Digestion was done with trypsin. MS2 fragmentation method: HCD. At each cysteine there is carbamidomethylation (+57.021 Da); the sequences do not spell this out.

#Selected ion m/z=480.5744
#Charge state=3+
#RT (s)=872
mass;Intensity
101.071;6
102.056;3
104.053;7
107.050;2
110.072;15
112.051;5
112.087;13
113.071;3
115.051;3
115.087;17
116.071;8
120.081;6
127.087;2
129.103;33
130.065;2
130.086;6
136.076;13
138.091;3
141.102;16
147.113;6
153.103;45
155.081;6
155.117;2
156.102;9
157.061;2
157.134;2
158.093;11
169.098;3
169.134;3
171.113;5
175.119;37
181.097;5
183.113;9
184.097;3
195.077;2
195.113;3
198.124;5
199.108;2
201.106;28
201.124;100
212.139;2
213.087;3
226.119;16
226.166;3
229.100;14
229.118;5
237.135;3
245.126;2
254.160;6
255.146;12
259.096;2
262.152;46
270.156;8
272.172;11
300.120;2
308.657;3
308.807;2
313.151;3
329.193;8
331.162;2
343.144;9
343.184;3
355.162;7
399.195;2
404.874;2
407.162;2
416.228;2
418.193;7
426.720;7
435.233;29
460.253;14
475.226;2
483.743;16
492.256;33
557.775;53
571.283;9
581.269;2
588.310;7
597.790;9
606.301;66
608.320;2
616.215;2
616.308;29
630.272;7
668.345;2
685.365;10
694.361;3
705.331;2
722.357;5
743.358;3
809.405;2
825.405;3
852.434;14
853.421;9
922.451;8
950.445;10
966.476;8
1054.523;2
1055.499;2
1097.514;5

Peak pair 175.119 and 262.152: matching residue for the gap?
The residue matching the gap of 87.033 is serine (S), residue mass 87.032.

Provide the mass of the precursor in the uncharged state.
The m/z less the proton mass (1.00728), all multiplied by 3, is 1438.701 Da.

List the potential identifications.
DLPMNPRPQESR
ID confidence: 0.99

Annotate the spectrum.
101.071,immonium Q
102.056,immonium E
104.053,immonium M
112.087,immonium R-NH3
158.093,y1-NH3
175.119,y1
198.124,internal-PQ-CO
201.106,internal-PM-CO
201.124,a2
226.119,internal-PQ
226.166,internal-PR-CO
229.100,internal-PM
229.118,b2
245.126,y2-NH3
254.160,internal-PR
262.152,y2
308.657,y5^2+
343.144,internal-PMN
355.162,internal-PQE
426.720,y7-NH3^2+
435.233,y7^2+
483.743,y8-NH3^2+
492.256,y8^2+
557.775,y9^2+
581.269,b10-NH3^2+
597.790,y10-NH3^2+
606.301,y10^2+
608.320,internal-PRPQE
616.308,y5
852.434,y7-NH3
966.476,y8-NH3
1097.514,y9-NH3

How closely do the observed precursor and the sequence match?
Error +1.9 ppm vs. calculated m/z 480.5735.

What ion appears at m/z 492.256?
The ion observed at m/z 492.256 is y8^2+. It represents the last 8 residues (NPRPQESR), charge 2+.

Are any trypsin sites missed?
Zero missed sites.